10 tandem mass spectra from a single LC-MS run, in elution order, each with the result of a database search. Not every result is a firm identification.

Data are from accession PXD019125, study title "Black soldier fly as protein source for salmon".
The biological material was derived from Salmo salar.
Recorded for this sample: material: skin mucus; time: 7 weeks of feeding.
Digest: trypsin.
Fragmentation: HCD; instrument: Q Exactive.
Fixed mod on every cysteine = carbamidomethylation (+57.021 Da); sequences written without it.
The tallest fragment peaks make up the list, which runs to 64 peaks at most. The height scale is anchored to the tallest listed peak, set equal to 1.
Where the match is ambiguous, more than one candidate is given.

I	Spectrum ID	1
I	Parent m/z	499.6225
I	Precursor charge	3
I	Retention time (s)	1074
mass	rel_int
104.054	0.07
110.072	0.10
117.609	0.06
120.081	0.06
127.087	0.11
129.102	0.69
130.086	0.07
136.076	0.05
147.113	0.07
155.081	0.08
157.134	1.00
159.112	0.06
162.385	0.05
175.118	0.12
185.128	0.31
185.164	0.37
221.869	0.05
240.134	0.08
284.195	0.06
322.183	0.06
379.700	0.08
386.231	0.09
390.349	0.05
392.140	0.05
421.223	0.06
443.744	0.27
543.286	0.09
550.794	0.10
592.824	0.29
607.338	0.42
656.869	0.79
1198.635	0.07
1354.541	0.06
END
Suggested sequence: AIVIVDDRGRPTGK
Estimated confidence: strong
Bonds covered: 6 of 13; Observed mass: 1495.846 Da
Fragment assignments: 129.102 -> y1-H2O, 130.086 -> y1-NH3, 147.113 -> y1, 157.134 -> a2, 185.128 -> b2, 284.195 -> b3, 386.231 -> y7^2, 443.744 -> y8^2, 550.794 -> y10^2, 607.338 -> y11^2, 656.869 -> y12^2

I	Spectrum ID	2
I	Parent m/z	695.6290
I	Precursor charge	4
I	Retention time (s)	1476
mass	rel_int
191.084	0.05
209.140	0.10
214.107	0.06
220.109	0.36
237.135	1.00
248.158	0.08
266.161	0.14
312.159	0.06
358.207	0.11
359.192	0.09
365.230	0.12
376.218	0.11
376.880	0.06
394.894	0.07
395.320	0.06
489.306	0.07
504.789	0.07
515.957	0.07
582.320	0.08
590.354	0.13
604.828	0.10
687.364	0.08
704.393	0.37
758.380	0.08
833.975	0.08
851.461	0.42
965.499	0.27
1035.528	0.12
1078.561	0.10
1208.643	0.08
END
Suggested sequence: VHKPPKVQEKCQLEINFNTLQTK
Estimated confidence: strong
Bonds covered: 9 of 22; Observed mass: 2778.487 Da
Fragment assignments: 209.140 -> a2, 237.135 -> b2, 248.158 -> y2, 266.161 -> int(HK), 358.207 -> y3-H2O, 359.192 -> y3-NH3, 365.230 -> b3, 376.218 -> y3, 489.306 -> y4, 582.320 -> int(PKVQE), 590.354 -> y5, 687.364 -> y6-NH3, 704.393 -> y6, 851.461 -> y7, 965.499 -> y8

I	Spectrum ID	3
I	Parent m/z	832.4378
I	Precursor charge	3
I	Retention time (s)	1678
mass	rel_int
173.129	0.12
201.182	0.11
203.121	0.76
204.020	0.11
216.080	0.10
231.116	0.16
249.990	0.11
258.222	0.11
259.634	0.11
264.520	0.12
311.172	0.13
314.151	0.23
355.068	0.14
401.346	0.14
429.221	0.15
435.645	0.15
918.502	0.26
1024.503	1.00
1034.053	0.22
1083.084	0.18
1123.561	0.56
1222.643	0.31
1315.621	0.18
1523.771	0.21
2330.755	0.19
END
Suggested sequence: VMTVTQTLVDGKVVSSSTETKER
Estimated confidence: weak
Observed mass: 2494.292 Da
Fragment assignments: 203.121 -> a2, 231.116 -> b2, 918.502 -> y17^2, 1024.503 -> y9, 1123.561 -> y10, 1222.643 -> y11

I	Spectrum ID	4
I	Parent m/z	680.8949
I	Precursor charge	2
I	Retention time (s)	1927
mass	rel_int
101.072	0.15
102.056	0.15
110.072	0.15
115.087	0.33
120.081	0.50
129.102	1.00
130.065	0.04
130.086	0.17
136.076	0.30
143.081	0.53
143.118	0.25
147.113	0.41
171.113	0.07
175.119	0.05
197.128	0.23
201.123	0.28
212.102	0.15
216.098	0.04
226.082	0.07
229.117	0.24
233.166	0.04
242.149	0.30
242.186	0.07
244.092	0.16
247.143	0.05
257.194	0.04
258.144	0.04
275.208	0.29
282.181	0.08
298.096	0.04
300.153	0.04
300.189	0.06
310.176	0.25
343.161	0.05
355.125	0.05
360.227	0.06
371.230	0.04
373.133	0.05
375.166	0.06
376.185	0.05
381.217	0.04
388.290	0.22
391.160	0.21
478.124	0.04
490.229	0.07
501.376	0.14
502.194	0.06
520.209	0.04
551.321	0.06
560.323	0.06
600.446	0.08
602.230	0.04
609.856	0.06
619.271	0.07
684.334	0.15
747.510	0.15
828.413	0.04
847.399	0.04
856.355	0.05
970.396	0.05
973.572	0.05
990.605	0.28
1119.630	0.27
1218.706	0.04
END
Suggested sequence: AAVENEFVLLKK
Estimated confidence: very strong
Bonds covered: 9 of 11; Observed mass: 1359.775 Da
Fragment assignments: 102.056 -> imm. E, 115.087 -> a2, 120.081 -> imm. F, 129.102 -> y1-H2O, 130.086 -> y1-NH3, 143.081 -> b2, 143.118 -> int(AV-CO), 147.113 -> y1, 171.113 -> int(AV), 201.123 -> int(VE-CO), 216.098 -> int(EN-CO), 226.082 -> int(EN-H2O), 229.117 -> int(VE), 242.149 -> b3, 242.186 -> int(LK), 244.092 -> int(EN), 247.143 -> int(FV), 257.194 -> y2-H2O, 275.208 -> y2, 300.153 -> int(AVE), 343.161 -> int(VEN), 355.125 -> int(ENE-H2O), 360.227 -> int(FVL), 373.133 -> int(ENE), 376.185 -> int(EFV), 388.290 -> y3, 391.160 -> int(NEF), 490.229 -> int(NEFV), 501.376 -> y4, 551.321 -> y9-H2O^2, 560.323 -> y9^2, 600.446 -> y5, 609.856 -> y10^2, 747.510 -> y6, 973.572 -> y8-NH3, 990.605 -> y8, 1119.630 -> y9, 1218.706 -> y10

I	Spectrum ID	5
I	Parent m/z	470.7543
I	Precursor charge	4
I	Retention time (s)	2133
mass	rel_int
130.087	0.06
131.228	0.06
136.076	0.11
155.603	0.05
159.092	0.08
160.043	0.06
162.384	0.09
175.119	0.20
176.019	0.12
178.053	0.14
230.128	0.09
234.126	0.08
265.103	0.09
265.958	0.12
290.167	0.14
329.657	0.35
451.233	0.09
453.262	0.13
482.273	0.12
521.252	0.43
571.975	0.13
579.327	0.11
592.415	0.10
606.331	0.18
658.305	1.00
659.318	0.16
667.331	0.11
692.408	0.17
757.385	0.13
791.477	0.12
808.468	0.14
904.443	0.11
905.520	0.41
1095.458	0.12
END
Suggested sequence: APIRPDIVNFVHTNMR
Estimated confidence: strong
Bonds covered: 5 of 15; Observed mass: 1878.988 Da
Fragment assignments: 175.119 -> y1, 329.657 -> y5^2, 482.273 -> int(IRPD), 521.252 -> y4, 579.327 -> int(PIRPD), 658.305 -> y5, 692.408 -> int(PIRPDI), 757.385 -> y6, 904.443 -> y7

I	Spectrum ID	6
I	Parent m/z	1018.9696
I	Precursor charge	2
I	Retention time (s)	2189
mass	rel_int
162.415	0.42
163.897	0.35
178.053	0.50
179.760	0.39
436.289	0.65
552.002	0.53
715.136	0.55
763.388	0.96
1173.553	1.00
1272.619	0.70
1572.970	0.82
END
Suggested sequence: LAEQYCVCHLATGDMLR
Estimated confidence: weak
Observed mass: 2035.925 Da
Fragment assignments: 763.388 -> y7, 1173.553 -> y10, 1272.619 -> y11

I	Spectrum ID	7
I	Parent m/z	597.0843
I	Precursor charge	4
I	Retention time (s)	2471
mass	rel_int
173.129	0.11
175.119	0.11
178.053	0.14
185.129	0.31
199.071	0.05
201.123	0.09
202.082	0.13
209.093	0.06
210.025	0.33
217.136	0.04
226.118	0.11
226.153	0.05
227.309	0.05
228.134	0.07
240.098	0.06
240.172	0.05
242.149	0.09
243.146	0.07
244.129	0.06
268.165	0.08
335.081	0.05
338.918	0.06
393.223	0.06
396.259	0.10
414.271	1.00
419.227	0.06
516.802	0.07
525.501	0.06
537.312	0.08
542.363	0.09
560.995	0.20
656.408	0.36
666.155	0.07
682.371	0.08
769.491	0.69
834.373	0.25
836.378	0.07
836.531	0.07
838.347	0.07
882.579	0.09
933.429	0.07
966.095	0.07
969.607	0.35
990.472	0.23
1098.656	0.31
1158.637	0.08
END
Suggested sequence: AIGVSNFNKDQIESILNKPGLK
Estimated confidence: strong
Bonds covered: 10 of 21; Observed mass: 2384.308 Da
Fragment assignments: 173.129 -> int(SI-CO), 185.129 -> b2, 201.123 -> int(SI), 202.082 -> int(SN), 226.153 -> int(KP), 228.134 -> int(LN), 242.149 -> b3, 243.146 -> int(NK), 244.129 -> int(KD), 268.165 -> int(PGL), 396.259 -> y4-H2O, 414.271 -> y4, 542.363 -> y5, 656.408 -> y6, 682.371 -> y18^3, 769.491 -> y7, 882.579 -> y8, 969.607 -> y9, 1098.656 -> y10

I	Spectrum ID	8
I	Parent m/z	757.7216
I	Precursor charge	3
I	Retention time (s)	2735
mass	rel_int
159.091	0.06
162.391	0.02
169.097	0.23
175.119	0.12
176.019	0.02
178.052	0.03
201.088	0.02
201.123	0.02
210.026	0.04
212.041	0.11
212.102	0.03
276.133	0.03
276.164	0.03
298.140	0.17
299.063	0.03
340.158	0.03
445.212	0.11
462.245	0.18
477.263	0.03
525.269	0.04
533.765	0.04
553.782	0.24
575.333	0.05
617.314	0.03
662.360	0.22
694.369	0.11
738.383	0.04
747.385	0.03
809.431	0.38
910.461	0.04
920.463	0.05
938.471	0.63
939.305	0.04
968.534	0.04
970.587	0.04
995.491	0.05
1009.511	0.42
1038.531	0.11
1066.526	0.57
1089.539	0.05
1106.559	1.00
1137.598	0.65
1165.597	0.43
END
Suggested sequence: AGGPGLERAEAGVPAEFSIWTR
Estimated confidence: very strong
Bonds covered: 12 of 21; Observed mass: 2270.143 Da
Fragment assignments: 159.091 -> imm. W, 169.097 -> int(PA), 175.119 -> y1, 201.088 -> int(AE), 201.123 -> int(SI), 212.102 -> int(GGP), 276.164 -> y2, 298.140 -> int(PAE), 340.158 -> b5, 445.212 -> y3-NH3, 462.245 -> y3, 533.765 -> b12^2, 553.782 -> y9^2, 575.333 -> y4, 662.360 -> y5, 738.383 -> b8, 809.431 -> b9, 920.463 -> b10-H2O, 938.471 -> b10, 1009.511 -> b11, 1038.531 -> a12, 1066.526 -> b12, 1089.539 -> y9-NH3, 1106.559 -> y9, 1137.598 -> a13, 1165.597 -> b13

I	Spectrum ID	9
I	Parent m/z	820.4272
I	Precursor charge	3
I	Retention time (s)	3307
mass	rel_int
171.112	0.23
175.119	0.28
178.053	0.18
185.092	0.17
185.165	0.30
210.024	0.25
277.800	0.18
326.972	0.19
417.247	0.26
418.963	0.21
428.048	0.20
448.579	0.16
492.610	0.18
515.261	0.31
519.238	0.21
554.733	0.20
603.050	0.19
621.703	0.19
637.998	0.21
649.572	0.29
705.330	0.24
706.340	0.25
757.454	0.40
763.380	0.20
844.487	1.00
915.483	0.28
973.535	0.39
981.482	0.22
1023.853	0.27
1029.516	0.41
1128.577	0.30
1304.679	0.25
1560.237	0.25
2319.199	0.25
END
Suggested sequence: SVYAHFPINVVMQESGALVEIR
Estimated confidence: strong
Bonds covered: 9 of 21; Observed mass: 2458.260 Da
Fragment assignments: 175.119 -> y1, 417.247 -> y3, 515.261 -> b9^2, 519.238 -> int(YAHF), 705.330 -> b6, 757.454 -> y7, 844.487 -> y8, 915.483 -> b8, 973.535 -> y9, 1029.516 -> b9, 1128.577 -> b10

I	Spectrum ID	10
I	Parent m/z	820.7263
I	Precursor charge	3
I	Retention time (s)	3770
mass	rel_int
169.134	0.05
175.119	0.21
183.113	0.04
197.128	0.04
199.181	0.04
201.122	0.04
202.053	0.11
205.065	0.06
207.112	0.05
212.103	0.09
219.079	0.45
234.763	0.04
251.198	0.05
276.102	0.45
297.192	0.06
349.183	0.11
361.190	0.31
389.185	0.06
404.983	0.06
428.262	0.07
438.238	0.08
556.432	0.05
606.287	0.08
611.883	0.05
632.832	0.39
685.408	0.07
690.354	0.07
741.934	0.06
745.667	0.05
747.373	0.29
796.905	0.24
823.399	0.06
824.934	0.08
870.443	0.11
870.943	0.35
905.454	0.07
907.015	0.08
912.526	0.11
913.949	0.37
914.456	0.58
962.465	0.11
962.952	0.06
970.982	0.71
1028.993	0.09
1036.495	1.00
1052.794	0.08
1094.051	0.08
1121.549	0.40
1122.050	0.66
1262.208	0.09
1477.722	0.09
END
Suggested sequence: AM(ox)GIMNSFVNDIFERIAGESSR
Estimated confidence: very strong
Bonds covered: 14 of 21; Observed mass: 2459.157 Da
Fragment assignments: 175.119 -> y1, 205.065 -> int(M(ox)G), 212.103 -> b3-CH4SO, 219.079 -> b2, 276.102 -> b3, 349.183 -> y3, 361.190 -> a4, 389.185 -> b4, 438.238 -> y8^2, 606.287 -> y6, 632.832 -> y11^2, 690.354 -> y12^2, 747.373 -> y13^2, 796.905 -> y14^2, 870.443 -> y15^2, 905.454 -> y16-NH3^2, 913.949 -> y16^2, 914.456 -> y16^2 13C, 962.465 -> y17-NH3^2, 970.982 -> y17^2, 1036.495 -> y18^2, 1121.549 -> y20^2, 1122.050 -> y20^2 13C